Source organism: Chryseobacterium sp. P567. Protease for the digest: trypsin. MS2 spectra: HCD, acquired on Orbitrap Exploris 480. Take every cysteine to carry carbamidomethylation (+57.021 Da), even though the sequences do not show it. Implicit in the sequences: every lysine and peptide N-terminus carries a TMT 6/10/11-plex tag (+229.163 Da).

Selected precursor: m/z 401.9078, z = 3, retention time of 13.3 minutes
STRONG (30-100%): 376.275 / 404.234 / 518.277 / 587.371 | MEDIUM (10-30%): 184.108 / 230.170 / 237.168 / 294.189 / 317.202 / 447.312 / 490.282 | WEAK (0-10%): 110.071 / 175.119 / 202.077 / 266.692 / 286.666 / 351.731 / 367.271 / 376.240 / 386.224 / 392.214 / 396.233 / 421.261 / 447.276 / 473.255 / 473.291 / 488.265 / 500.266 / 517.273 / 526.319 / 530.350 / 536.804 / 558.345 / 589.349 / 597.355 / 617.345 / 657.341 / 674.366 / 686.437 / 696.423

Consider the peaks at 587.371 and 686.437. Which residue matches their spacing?
The interval measures 99.066 and matches valine (V), residue mass 99.068.

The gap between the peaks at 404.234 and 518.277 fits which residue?
A residue mass of 114.043, that of asparagine (N), matches the observed gap of 114.043.

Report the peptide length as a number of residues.
A total of 8 residues.

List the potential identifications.
#1 SSNVGT(-18.01)AK (confidence 0.90)

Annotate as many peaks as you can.
230.170 (tag ion) | 294.189 (y4²⁺) | 317.202 (b1) | 376.240 (a2) | 376.275 (y1) | 386.224 (b2-H2O) | 396.233 (precursor-NH3³⁺) | 404.234 (b2) | 447.312 (y2) | 490.282 (a3) | 500.266 (b3-H2O) | 518.277 (b3) | 530.350 (y3) | 587.371 (y4) | 589.349 (a4) | 617.345 (b4) | 657.341 (b5-NH3) | 674.366 (b5) | 686.437 (y5)

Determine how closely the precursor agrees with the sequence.
Calculated m/z 401.9081 implies an error of -0.8 ppm.